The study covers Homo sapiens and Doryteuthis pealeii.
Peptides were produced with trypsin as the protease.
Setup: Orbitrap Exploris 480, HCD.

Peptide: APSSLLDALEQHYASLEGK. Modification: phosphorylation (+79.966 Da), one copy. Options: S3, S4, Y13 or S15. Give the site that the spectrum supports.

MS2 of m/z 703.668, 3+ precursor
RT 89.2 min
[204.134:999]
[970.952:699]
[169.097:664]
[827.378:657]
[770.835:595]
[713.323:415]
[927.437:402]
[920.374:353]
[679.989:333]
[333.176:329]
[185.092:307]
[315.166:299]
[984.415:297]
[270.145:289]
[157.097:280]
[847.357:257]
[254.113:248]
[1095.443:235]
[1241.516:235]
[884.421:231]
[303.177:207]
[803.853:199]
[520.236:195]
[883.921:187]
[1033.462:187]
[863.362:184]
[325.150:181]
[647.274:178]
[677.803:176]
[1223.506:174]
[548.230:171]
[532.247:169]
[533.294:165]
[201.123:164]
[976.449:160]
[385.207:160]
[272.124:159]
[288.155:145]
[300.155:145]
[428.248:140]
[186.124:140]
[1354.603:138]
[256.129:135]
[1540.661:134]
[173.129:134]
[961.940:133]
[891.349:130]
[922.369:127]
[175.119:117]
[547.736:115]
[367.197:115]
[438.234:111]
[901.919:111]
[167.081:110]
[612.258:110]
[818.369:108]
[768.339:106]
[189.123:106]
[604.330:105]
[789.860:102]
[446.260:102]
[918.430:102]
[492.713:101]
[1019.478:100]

The site turns out to be Y13: APSSLLDALEQHY[Phospho]ASLEGK. y5 at 533.294 and y6 at 604.330 will fit Y13 but will not fit S15. Ion evidence (y12++ at 713.323, y13++ at 770.835 and y14++ at 827.378) fits Y13, not S4. It is Y13, and not S3, that fits y12++ at 713.323, y13++ at 770.835 and y14++ at 827.378.

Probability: 99%
Annotated peaks: {"204.134": "y2", "970.952": "y17++", "169.097": "b2", "827.378": "y14++", "770.835": "y13++", "713.323": "y12++", "927.437": "y16++", "679.989": "y18+++", "333.176": "y3", "185.092": "int(PS)", "315.166": "y3-H2O", "984.415": "y8", "270.145": "int(SSL-H2O)", "157.097": "int(PS-CO)", "847.357": "y7", "254.113": "int(PSS-H2O)", "1095.443": "y9-NH3", "1241.516": "y10", "884.421": "y15++ isotope", "883.921": "y15++", "325.150": "b4-H2O", "677.803": "y11++", "1223.506": "y10-H2O", "548.230": "y9-NH3++", "533.294": "y5", "201.123": "int(SL)", "385.207": "int(PSSL)", "272.124": "int(PSS)", "288.155": "int(SSL)", "300.155": "int(LDA)", "428.248": "y4-H2O", "186.124": "y2-H2O", "1354.603": "y11", "256.129": "b3", "1540.661": "y13", "173.129": "int(SL-CO)", "961.940": "y17-H2O++", "547.736": "y9-H2O++", "438.234": "b5-H2O", "167.081": "int(PS-H2O)", "612.258": "y10-H2O++", "818.369": "y14-H2O++", "604.330": "y6", "446.260": "y4", "918.430": "y16-H2O++", "492.713": "y8++", "1019.478": "y18++"}